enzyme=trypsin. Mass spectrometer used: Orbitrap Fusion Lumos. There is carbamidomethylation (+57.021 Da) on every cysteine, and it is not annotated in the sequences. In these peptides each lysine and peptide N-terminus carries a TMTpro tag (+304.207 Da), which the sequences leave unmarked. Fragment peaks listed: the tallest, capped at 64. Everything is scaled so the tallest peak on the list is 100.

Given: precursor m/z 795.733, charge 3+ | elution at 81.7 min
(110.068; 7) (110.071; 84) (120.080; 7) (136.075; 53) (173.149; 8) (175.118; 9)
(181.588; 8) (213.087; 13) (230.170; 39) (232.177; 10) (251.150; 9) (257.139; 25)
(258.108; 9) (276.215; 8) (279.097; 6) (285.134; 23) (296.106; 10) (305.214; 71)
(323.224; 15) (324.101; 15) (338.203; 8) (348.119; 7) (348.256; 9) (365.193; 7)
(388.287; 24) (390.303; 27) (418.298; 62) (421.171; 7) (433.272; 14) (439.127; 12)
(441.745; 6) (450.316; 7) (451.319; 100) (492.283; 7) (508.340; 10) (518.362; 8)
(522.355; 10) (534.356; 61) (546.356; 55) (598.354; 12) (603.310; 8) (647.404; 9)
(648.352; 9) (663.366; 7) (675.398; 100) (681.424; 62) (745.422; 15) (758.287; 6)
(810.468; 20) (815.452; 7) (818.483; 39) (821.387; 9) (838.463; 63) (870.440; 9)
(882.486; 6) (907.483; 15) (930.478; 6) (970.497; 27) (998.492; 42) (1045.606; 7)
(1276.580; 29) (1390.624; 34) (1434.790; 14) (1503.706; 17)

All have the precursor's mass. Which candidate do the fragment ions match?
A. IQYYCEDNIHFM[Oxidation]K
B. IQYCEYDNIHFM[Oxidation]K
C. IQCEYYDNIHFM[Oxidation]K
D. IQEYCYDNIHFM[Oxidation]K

D
b and y ions that find a matching peak: 10 for A, 11 for B, 11 for C and 13 for D.

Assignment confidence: firm
Ions assigned: 110.07 immonium H, 120.08 immonium F, 136.08 immonium Y, 251.15 IH internal, 257.14 HF-CO internal, 258.11 QE internal, 279.10 YD internal, 285.13 HF internal, 296.11 YC-CO internal, 305.21 tag ion, 324.10 YC internal, 365.19 NIH internal, 390.30 a1, 418.30 b1, 421.17 QEY internal, 439.13 CYD internal, 441.75 y4 2+, 451.32 y1, 518.36 a2, 534.36 y2-CH4SO, 546.36 b2, 598.35 y2, 647.40 a3, 675.40 b3, 681.42 y3-CH4SO, 745.42 y3, 810.47 a4, 818.48 y4-CH4SO, 838.46 b4, 882.49 y4, 970.50 a5, 998.49 b5, 1045.61 y6-CH4SO, 1276.58 b7, 1390.62 b8, 1503.71 b9